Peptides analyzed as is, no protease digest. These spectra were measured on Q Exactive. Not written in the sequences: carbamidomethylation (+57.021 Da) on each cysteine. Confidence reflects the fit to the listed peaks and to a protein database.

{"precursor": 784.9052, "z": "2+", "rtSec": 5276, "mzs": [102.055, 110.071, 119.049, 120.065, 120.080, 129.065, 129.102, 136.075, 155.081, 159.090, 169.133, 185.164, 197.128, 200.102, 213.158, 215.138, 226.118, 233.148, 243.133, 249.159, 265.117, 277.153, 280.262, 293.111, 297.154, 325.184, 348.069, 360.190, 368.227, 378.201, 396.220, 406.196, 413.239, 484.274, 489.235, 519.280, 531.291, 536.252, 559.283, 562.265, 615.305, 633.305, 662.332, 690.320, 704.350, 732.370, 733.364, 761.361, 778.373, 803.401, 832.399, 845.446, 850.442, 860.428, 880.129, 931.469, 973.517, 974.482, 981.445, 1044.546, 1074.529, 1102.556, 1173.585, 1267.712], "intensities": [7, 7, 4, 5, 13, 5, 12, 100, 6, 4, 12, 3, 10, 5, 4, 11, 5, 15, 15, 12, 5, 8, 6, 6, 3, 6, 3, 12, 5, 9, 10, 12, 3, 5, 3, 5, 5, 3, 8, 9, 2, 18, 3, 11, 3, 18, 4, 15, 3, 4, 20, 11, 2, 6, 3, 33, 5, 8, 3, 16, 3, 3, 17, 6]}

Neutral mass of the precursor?
1567.796 Da, obtained as 2 × (m/z − 1.00728).

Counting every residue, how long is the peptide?
15 residues in total.

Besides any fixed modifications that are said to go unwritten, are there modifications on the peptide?
No, none to report.

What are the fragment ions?
120.065 → y1 +T
233.148 → y2 +L
129.065 → b2 +AG
200.102 → b3 +A
297.154 → b4 +P
396.220 → b5 +V
559.283 → b6 +Y
690.320 → b7 +M
761.361 → b8 +A
832.399 → b9 +A
931.469 → b10 +V
1044.546 → b11 +L
1173.585 → b12 +E
102.055 → y1-H2O
215.138 → y2-H2O
378.201 → y3-H2O
368.227 → a5
531.291 → a6
662.332 → a7
733.364 → a8
169.133 → PV-CO internal
185.164 → VL-CO internal
197.128 → PV internal
213.158 → VL internal
226.118 → GAP internal
243.133 → LE internal
249.159 → YL-CO internal
265.117 → EY-CO internal
277.153 → YL internal
293.111 → EY internal
325.184 → GAPV internal
360.190 → PVY internal
406.196 → LEY internal
413.239 → AVLE internal
519.280 → LEYL internal
562.265 → PVYMA internal
633.305 → PVYMAA internal
136.075 → immonium Y

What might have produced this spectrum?
AGAPVYMAAVLEYLT
Estimated confidence: secure

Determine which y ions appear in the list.
y1 and y2.